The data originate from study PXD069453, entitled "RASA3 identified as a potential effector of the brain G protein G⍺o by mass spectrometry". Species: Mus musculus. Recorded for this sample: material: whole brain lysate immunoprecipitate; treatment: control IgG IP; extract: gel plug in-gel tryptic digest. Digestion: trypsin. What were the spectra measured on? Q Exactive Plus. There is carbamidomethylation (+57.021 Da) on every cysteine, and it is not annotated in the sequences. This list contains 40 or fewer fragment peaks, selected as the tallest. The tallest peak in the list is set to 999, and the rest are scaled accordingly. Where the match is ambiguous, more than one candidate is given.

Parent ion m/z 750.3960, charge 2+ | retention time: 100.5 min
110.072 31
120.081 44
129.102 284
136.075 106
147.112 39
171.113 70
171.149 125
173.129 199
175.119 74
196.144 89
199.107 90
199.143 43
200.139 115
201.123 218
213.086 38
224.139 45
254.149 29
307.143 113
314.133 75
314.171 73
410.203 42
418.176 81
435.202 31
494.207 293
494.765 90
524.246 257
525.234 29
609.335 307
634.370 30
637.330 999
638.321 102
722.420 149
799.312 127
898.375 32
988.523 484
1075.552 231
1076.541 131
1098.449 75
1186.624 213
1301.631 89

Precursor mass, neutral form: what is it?
1498.777 Da, found by subtracting 1.00728 from the m/z and multiplying the difference by 2.

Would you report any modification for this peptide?
None to report.

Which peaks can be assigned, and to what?
175.119: y1 +R, 634.370: y5, 988.523: y8 +PEQ, 494.765: y8^2+, 1186.624: y10 +PT, 199.143: b2 +VV, 314.171: b3 +D, 171.149: a2, 314.133: int. DPT, 120.081: Imm-F

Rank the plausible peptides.
#1 VVDPTPEQLQAFR [0.99]

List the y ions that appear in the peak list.
y1, y5, y8 and y10.

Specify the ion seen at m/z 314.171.
The identity of the m/z 314.171 peak is b3: the first 3 residues (VVD), charge 1+.

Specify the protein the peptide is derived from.
RAF proto-oncogene serine/threonine-protein kinase (Raf1, Q99N57), residues 379 to 391.